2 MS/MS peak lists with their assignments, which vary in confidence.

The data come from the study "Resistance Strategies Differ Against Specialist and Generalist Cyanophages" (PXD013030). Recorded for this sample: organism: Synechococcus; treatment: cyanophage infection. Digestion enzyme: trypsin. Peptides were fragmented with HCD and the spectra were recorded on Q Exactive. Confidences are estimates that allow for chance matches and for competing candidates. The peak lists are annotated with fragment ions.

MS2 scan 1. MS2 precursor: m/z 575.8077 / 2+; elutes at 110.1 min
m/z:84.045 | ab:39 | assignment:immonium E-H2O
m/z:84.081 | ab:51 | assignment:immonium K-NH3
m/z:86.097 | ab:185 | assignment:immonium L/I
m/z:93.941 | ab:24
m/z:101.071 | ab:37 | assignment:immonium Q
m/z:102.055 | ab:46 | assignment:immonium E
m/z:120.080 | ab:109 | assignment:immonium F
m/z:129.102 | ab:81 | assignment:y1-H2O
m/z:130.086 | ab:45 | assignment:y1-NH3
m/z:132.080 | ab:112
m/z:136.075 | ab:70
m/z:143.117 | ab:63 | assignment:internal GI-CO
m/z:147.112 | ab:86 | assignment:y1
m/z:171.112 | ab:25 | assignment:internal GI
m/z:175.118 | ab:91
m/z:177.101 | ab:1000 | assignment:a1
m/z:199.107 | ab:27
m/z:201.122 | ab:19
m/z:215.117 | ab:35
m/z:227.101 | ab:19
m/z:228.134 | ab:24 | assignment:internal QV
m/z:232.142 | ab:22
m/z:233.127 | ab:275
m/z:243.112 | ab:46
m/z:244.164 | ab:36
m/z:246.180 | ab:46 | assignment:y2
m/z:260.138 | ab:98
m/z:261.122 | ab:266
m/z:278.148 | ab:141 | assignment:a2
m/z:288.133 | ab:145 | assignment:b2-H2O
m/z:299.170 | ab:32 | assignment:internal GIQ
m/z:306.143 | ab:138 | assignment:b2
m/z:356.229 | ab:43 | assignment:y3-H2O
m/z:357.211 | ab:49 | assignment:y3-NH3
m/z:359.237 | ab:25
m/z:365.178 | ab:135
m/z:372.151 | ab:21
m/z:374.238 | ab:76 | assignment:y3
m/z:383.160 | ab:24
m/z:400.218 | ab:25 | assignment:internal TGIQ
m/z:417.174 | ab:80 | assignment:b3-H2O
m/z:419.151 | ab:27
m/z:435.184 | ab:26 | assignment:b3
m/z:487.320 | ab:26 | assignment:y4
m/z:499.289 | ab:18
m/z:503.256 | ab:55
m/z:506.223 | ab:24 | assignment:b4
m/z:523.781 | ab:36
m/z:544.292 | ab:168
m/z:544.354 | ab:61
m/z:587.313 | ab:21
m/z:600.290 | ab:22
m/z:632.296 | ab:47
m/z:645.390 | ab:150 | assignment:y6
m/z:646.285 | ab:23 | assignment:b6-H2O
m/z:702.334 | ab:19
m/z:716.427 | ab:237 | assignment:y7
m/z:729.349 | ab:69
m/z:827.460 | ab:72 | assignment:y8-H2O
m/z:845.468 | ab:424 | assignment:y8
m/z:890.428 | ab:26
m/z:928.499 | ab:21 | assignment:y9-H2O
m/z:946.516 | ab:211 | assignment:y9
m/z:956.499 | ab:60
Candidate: [Carbamidomethyl]-FTEATGIQVK
Conf.: medium
Competing matches: none close
Measured neutral mass: 1149.601 Da

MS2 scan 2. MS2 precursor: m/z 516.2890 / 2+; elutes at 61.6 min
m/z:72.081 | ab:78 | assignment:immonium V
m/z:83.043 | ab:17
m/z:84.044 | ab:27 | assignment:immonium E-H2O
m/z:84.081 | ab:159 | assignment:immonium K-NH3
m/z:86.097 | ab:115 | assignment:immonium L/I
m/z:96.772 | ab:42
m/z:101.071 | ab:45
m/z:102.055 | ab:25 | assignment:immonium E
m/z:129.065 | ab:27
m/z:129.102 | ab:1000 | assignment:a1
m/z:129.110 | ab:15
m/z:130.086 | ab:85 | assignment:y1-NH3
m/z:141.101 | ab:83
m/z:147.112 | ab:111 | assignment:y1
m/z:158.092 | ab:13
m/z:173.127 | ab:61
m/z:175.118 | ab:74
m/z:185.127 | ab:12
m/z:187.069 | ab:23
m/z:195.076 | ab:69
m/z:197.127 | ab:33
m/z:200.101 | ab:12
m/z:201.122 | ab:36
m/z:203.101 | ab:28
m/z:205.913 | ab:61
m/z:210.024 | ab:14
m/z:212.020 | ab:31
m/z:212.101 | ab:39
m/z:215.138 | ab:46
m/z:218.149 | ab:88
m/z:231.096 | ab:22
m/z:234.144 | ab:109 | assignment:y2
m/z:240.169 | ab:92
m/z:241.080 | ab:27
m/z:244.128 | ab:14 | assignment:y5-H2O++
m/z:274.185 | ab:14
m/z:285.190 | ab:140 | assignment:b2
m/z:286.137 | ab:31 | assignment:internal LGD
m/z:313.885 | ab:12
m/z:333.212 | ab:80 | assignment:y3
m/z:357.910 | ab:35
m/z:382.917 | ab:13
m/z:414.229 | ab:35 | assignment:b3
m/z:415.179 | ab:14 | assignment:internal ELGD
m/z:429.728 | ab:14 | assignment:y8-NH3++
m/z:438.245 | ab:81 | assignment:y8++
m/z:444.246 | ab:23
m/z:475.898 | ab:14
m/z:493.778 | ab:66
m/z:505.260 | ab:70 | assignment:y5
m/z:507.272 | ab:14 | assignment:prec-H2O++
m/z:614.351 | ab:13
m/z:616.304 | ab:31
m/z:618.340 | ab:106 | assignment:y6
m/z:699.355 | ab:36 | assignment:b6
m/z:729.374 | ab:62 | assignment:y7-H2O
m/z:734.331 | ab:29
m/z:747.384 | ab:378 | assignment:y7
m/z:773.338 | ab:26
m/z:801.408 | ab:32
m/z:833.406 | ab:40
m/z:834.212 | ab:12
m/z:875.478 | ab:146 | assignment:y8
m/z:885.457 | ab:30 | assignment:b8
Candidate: [Carbamidomethyl]-VKELGDVSK
Conf.: medium
Competing matches: none close
Measured neutral mass: 1030.563 Da